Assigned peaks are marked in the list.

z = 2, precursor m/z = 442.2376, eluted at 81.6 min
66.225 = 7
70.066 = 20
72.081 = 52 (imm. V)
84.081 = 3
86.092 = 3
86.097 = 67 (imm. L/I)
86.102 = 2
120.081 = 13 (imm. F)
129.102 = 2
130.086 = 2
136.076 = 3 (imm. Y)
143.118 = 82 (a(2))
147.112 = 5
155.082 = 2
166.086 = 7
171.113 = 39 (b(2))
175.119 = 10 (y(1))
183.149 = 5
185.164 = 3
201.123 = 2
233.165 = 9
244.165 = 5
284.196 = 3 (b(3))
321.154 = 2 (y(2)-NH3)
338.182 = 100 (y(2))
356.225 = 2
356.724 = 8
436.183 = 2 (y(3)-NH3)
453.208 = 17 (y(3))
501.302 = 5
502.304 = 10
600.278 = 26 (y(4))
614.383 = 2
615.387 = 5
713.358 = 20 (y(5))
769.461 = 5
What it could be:
1. AVLFN[Deamidated]YR (prob. 99%)
Precursor mass error: +0.8 ppm
Matched intensity: 79%
Bonds covered: 5 of 6
Measured neutral mass: 882.461 Da

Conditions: Enzyme used for proteolysis: trypsin. The peptides were measured on Q Exactive Plus.